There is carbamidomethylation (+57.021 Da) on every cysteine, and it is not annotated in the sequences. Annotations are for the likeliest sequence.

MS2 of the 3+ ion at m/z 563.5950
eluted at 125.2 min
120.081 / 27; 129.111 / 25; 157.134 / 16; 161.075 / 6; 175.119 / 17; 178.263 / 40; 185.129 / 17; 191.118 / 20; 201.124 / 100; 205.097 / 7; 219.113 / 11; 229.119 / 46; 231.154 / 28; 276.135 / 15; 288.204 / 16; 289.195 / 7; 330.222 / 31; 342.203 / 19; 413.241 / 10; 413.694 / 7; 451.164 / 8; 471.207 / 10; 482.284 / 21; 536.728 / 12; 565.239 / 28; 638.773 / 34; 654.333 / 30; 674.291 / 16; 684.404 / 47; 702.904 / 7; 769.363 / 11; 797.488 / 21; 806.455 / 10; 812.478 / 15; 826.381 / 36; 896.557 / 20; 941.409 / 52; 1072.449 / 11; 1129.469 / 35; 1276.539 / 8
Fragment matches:
- y(1) +R, 175.119
- y(2) +I, 288.204
- y(4) +GH, 482.284
- y(6) +GD, 654.333
- y(7) +D, 769.363
- y(8) +G, 826.381
- y(8)++, 413.694
- y(9) +D, 941.409
- y(9)++, 471.207
- y(10) +M, 1072.449
- y(10)++, 536.728
- y(11) +G, 1129.469
- y(11)++, 565.239
- y(12) +F, 1276.539
- y(12)++, 638.773
- y(13)++ +A, 674.291
- b(2) +DI, 229.119
- b(3) +I, 342.203
- b(4) +A, 413.241
- a(2), 201.124
- int IA-CO, 157.134
- int IA, 185.129
- int AF-CO, 191.118
- int FG, 205.097
- int AF, 219.113
- int AFG, 276.135
- int FGMD, 451.164
- imm(F), 120.081
Interpretation: DIIAFGMDGDGDGHIR
Certainty: 0.99
PTMs: none | Calculated monoisotopic mass: 1687.7624 Da | Share of listed intensity explained: 71% | Source protein: Probable membrane-bound lytic murein transglycosylase protein (RHE_CH02869, Q2K699) | Location: 205-220 | Stretches of unproven order: D1-I2, G11-D12, G13-H14

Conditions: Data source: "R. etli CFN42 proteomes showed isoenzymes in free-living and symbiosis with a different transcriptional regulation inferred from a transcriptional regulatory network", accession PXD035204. Sample from Rhizobium etli CFN 42. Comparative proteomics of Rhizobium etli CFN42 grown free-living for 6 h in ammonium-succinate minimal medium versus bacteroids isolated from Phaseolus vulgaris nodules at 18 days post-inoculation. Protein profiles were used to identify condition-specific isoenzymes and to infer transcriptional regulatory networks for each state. Recorded for this sample: strain: CFN42; material: free-living cells; setting: free-living culture; time: 6 h growth; medium: minimal medium with ammonium chloride and succinate. Protease for the digest: trypsin. Spectra were recorded on LTQ using HCD fragmentation.